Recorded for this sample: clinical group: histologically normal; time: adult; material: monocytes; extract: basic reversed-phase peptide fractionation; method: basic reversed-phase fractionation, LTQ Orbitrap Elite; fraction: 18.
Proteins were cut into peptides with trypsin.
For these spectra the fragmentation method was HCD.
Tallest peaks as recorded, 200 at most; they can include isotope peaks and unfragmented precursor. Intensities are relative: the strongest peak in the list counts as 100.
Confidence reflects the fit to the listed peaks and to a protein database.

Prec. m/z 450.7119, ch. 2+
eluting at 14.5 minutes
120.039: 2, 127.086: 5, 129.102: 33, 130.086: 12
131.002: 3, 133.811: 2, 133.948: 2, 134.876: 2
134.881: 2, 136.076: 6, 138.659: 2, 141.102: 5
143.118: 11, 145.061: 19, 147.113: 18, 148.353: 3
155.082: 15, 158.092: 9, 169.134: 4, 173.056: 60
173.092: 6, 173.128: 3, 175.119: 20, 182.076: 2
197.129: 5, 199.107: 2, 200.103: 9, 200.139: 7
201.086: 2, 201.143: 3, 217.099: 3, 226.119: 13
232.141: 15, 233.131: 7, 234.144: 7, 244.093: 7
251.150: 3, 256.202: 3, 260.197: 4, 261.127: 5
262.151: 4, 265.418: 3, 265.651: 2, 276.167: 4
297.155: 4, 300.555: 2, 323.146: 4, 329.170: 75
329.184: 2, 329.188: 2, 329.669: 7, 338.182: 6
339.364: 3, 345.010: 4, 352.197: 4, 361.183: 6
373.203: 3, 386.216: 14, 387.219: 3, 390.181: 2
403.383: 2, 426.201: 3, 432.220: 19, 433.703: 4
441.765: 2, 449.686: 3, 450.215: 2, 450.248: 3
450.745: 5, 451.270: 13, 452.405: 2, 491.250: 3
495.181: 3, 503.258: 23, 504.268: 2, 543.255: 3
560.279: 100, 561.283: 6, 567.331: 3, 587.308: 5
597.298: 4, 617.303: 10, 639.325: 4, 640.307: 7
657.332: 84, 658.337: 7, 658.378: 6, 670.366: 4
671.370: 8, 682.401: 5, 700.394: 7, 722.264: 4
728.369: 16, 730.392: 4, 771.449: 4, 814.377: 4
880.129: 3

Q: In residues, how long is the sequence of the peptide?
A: Residue count: 9.

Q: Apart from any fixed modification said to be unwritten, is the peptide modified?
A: Yes, this peptide carries carbamylation on the N-terminus.

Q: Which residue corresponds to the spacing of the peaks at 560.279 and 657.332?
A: Here the gap is 97.053, a match for proline (P) with its residue mass of 97.053.

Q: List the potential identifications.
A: {"(carb)-EAPGAAEGR": "confident, 99%"}

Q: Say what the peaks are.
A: 560.279 -> y6+; 657.332 -> y7+; 329.170 -> y7++; 173.056 -> b1+; 503.258 -> y5+; 175.119 -> y1+; 432.220 -> y4+; 145.061 -> a1+; 728.369 -> y8+; 155.082 -> internal-PG; 232.141 -> y2+; 226.119 -> internal-APG; 200.103 -> internal-GAA; 158.092 -> y1-NH3+; 244.093 -> b2+; 329.669 -> y7++ isotope; 640.307 -> y7-NH3+; 658.337 -> y7+ isotope; 561.283 -> y6+ isotope; 173.092 -> internal-AE-CO; 361.183 -> y3+; 127.086 -> internal-PG-CO; 297.155 -> internal-APGA; 639.325 -> y7-H2O+; 543.255 -> y6-NH3+; 426.201 -> internal-PGAAE; 201.086 -> internal-AE